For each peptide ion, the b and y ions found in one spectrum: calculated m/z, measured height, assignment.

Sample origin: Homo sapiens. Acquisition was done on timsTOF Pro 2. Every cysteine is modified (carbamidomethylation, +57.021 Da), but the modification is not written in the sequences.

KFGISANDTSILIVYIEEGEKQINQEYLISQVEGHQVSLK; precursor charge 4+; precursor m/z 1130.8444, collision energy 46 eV
mz=446.276; intensity=69; assignment=b4 / mz=574.356; intensity=58; assignment=y5 / mz=606.323; intensity=47; assignment=y11 2+ /
mz=624.335; intensity=57; assignment=b12 2+ / mz=662.865; intensity=80; assignment=y12 2+ / mz=730.411; intensity=92; assignment=b14 2+ /
mz=768.436; intensity=50; assignment=y7 / mz=833.415; intensity=95; assignment=b8 / mz=897.479; intensity=39; assignment=y8 /
mz=996.547; intensity=29; assignment=y9 / mz=1134.579; intensity=17; assignment=b11 / mz=1211.638; intensity=41; assignment=y11 /
mz=1218.636; intensity=80; assignment=b22 2+ / mz=1264.161; intensity=100; assignment=y22 2+ / mz=1275.178; intensity=50; assignment=b23 2+ /
mz=1360.747; intensity=73; assignment=b13 / mz=1393.204; intensity=77; assignment=y24 2+ / mz=1600.869; intensity=22; assignment=y14

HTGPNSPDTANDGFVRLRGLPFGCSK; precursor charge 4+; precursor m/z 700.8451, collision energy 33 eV
mz=234.145; intensity=29; assignment=y2 / mz=239.114; intensity=63; assignment=b2 / mz=254.119; intensity=15; assignment=b5 2+ /
mz=296.135; intensity=36; assignment=b3 / mz=297.635; intensity=24; assignment=b6 2+ / mz=348.163; intensity=26; assignment=y6 2+ /
mz=393.188; intensity=16; assignment=b4 / mz=394.175; intensity=41; assignment=y3 / mz=403.675; intensity=11; assignment=b8 2+ /
mz=451.197; intensity=13; assignment=y4 / mz=454.199; intensity=31; assignment=b9 2+ / mz=507.231; intensity=73; assignment=b5 /
mz=546.739; intensity=24; assignment=b11 2+ / mz=567.808; intensity=21; assignment=y10 2+ / mz=594.263; intensity=70; assignment=b6 /
mz=598.265; intensity=20; assignment=y5 / mz=645.859; intensity=7; assignment=y11 2+ / mz=691.316; intensity=9; assignment=b7 /
mz=695.318; intensity=29; assignment=y6 / mz=695.393; intensity=16; assignment=y12 2+ / mz=706.297; intensity=26; assignment=b14 2+ /
mz=755.831; intensity=13; assignment=b15 2+ / mz=768.927; intensity=28; assignment=y13 2+ / mz=797.438; intensity=85; assignment=y14 2+ /
mz=806.343; intensity=100; assignment=b8 / mz=808.402; intensity=13; assignment=y7 / mz=854.951; intensity=34; assignment=y15 2+ /
mz=865.424; intensity=41; assignment=y8 / mz=890.424; intensity=20; assignment=b17 2+ / mz=907.390; intensity=21; assignment=b9 /
mz=911.973; intensity=73; assignment=y16 2+ / mz=947.491; intensity=86; assignment=y17 2+ / mz=978.428; intensity=13; assignment=b10 /
mz=998.015; intensity=42; assignment=y18 2+ / mz=1053.527; intensity=15; assignment=b20 2+ / mz=1055.529; intensity=31; assignment=y19 2+ /
mz=1092.470; intensity=22; assignment=b11 / mz=1104.055; intensity=96; assignment=y20 2+ / mz=1134.609; intensity=12; assignment=y10 /
mz=1147.571; intensity=58; assignment=y21 2+ / mz=1204.592; intensity=35; assignment=y22 2+ / mz=1207.497; intensity=49; assignment=b12 /
mz=1253.119; intensity=28; assignment=y23 2+ / mz=1264.519; intensity=8; assignment=b13 / mz=1411.587; intensity=9; assignment=b14

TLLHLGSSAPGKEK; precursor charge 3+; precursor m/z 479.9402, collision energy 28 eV
mz=318.197; intensity=25; assignment=b6 2+ / mz=404.250; intensity=25; assignment=y3 / mz=461.272; intensity=26; assignment=y4 /
mz=465.282; intensity=9; assignment=b4 / mz=487.269; intensity=35; assignment=y10 2+ / mz=555.799; intensity=32; assignment=y11 2+ /
mz=558.325; intensity=100; assignment=y5 / mz=578.366; intensity=39; assignment=b5 / mz=612.341; intensity=27; assignment=y12 2+ /
mz=629.362; intensity=21; assignment=y6 / mz=635.388; intensity=20; assignment=b6 / mz=646.354; intensity=14; assignment=b13 2+ /
mz=668.883; intensity=9; assignment=y13 2+ / mz=716.394; intensity=7; assignment=y7 / mz=722.420; intensity=20; assignment=b7 /
mz=803.426; intensity=21; assignment=y8 / mz=809.452; intensity=21; assignment=b8 / mz=860.447; intensity=11; assignment=y9 /
mz=880.489; intensity=14; assignment=b9 / mz=973.531; intensity=3; assignment=y10